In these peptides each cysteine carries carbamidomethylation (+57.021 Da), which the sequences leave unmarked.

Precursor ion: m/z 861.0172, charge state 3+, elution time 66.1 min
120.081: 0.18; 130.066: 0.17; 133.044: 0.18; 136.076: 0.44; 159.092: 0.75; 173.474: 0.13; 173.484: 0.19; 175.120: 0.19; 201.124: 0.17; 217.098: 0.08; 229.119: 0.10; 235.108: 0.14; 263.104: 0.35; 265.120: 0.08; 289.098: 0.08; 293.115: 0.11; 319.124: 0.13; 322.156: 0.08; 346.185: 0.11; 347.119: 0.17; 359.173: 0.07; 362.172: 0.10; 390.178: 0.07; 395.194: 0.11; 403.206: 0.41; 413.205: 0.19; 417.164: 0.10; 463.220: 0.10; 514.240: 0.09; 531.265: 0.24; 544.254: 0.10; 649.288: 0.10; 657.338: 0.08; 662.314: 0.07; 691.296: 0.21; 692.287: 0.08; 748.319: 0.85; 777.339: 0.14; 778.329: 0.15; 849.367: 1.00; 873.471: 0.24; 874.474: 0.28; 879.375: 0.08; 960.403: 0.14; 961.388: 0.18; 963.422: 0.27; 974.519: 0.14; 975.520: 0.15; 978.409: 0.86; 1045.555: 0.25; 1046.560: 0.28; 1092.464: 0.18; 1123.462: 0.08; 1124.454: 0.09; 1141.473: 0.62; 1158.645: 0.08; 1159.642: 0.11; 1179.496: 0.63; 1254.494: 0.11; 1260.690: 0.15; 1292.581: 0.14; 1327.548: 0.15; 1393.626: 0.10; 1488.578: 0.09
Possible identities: {"FDVTDAETSQCWYETGCQGGNR": "high"}
Modified residues: only the fixed ones; Formula: C106H153N31O41S2; Monoisotopic mass: 2580.0282 Da; Backbone bonds with an ion: 16 of 21; Taxon: Nitratidesulfovibrio vulgaris; Observed mass: 2580.030 Da
Peak annotations: 120.08 F immonium, 133.04 C(cam) immonium, 136.08 Y immonium, 159.09 W immonium, 175.12 y1, 201.12 internal VT, 235.11 a2, 263.10 b2, 265.12 internal YE-CO, 289.10 internal QC, 293.12 internal YE, 319.12 internal CW-CO, 346.19 y3, 347.12 internal CW, 362.17 b3, 403.21 y4, 417.16 internal TDAE, 463.22 b4, 514.24 y5-NH3, 531.27 y5, 649.29 b6, 691.30 y6, 748.32 y7, 778.33 b7, 849.37 y8, 879.38 b8, 960.40 y9-H2O, 961.39 y9-NH3, 978.41 y9, 1123.46 y10-H2O, 1124.45 y10-NH3, 1141.47 y10, 1254.49 b11, 1327.55 y11
Probably co-isolated: DLTTLSEWDETEQR, charge 2, m/z 861.90; its peaks: 229.12 b2, 662.31 y5, 777.34 y6, 963.42 y7, 1092.46 y8, 1179.50 y9, 1292.58 y10, 1393.63 y11

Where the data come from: The sample was obtained from Nitratidesulfovibrio vulgaris str. Hildenborough. Conditions of this sample: strain: Hildenborough DSM 644; material: whole cell pellet; treatment: no sulfamethoxazole; dose: 0 µM; medium: hydrogen, acetate, sulfate; time: day 31, late stationary phase; extract: tryptic digest of crude extract. Protease: trypsin. Acquisition details: instrument Orbitrap Fusion, fragmentation HCD.